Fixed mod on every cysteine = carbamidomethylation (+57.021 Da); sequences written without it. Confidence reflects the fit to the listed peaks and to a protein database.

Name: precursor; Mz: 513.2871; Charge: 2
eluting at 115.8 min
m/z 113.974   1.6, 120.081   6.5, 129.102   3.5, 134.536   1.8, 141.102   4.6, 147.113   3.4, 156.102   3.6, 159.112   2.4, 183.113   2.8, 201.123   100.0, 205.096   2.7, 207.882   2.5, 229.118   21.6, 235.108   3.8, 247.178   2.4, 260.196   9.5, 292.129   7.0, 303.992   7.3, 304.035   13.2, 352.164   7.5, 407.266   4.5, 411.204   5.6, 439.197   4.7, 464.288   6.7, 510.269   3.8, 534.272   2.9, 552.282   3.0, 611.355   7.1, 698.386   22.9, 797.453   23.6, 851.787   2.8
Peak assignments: 120.081 is F immonium, 129.102 is y1-H2O, 147.113 is y1, 201.123 is a2, 205.096 is int. FG, 229.118 is b2, 235.108 is int. SF, 260.196 is y2, 292.129 is int. SFG, 352.164 is int. FGF, 407.266 is y3, 439.197 is int. SFGF, 464.288 is y4, 611.355 is y5, 698.386 is y6, 797.453 is y7
Suggested sequence: DIVSFGFLK (0.99)
PTMs: none
Elemental formula: C50H76N10O13
Precursor error: +0.3 ppm
Matched intensity: 80%
Backbone bonds with an ion: 7 of 8
Neutral mass: 1024.560 Da
Order not fixed by the main ion series: D1-I2

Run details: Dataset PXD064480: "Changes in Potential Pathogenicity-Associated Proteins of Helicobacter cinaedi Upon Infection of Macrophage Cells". Sample from Helicobacter cinaedi CCUG 18818 = ATCC BAA-847. Sample details: strain: ATCC BAA-847. Peptides were produced with trypsin as the protease. The experiment used Q Exactive HF as its mass spectrometer.